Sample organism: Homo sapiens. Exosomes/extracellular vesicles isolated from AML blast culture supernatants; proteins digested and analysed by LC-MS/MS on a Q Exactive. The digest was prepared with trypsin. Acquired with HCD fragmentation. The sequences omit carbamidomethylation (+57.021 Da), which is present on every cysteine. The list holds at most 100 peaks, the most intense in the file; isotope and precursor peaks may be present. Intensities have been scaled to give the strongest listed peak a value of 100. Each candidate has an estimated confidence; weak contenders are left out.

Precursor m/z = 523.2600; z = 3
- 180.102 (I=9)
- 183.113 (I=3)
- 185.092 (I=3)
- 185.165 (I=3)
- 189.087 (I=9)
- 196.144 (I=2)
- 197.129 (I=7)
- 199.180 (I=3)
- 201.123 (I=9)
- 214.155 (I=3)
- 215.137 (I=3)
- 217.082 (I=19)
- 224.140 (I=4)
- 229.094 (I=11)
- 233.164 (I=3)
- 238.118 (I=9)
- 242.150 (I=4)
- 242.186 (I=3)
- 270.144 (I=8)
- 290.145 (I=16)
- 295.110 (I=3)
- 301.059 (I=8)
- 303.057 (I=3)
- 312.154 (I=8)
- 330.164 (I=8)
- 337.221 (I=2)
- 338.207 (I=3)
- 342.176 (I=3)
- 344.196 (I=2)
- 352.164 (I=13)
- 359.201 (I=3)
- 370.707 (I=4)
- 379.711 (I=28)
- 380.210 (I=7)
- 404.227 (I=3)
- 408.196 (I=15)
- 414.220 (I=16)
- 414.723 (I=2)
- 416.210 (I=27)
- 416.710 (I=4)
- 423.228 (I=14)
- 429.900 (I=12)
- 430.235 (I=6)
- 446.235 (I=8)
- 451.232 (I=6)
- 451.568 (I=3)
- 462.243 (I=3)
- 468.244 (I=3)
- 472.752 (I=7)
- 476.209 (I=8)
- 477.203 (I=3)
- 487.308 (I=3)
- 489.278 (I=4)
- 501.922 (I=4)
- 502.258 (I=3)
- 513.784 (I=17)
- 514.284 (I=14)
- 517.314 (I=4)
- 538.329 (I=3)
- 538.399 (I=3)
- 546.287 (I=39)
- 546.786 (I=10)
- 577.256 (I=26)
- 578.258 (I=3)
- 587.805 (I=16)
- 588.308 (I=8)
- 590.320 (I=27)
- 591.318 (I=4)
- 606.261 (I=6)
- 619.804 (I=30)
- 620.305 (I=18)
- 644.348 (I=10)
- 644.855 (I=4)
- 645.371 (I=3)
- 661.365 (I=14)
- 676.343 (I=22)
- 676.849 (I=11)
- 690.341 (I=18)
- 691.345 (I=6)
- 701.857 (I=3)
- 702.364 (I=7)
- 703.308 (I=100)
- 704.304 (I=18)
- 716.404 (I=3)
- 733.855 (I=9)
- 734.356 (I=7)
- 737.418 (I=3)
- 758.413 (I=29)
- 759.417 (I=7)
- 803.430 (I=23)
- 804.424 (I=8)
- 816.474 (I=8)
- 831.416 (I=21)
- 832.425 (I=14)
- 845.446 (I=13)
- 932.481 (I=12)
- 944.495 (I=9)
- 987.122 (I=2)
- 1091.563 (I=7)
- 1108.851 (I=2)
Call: TDLM(+15.99)FLKPCSPSR
Estimated confidence: almost certain, 99%
Could also be: -
Mass error: +3.0 ppm | Explained intensity: 50% | Protein: Protocadherin-10 (PCDH10, Q9P2E7) | Position in protein: 832-844 | Taxon: Homo sapiens | Order taken from the database: P11-R13
Ion assignments: 180.10 (y3²⁺), 185.09 (internal-SP), 189.09 (a2), 217.08 (b2), 242.19 (internal-LK), 295.11 (internal-M(+15.99)F), 312.15 (b3-H2O), 330.16 (b3), 342.18 (y3-NH3), 352.16 (y6²⁺), 359.20 (y3), 408.20 (internal-LM(+15.99)F), 416.21 (y7²⁺), 416.71 (y7²⁺ isotope), 446.24 (y4), 451.23 (y11³⁺), 451.57 (y11³⁺ isotope), 472.75 (y8²⁺), 477.20 (b4), 501.92 (p-CH4SO³⁺), 502.26 (p-CH4SO³⁺ isotope), 546.29 (y9²⁺), 546.79 (y9²⁺ isotope), 587.81 (y10-CH4SO²⁺), 588.31 (y10-CH4SO²⁺ isotope), 606.26 (y5), 619.80 (y10²⁺), 620.31 (y10²⁺ isotope), 644.35 (y11-CH4SO²⁺), 644.86 (y11-CH4SO²⁺ isotope), 676.34 (y11²⁺), 676.85 (y11²⁺ isotope), 701.86 (y12-CH4SO²⁺), 703.31 (y6), 733.86 (y12²⁺), 734.36 (y12²⁺ isotope), 831.42 (y7), 832.43 (y7 isotope), 944.50 (y8), 1091.56 (y9)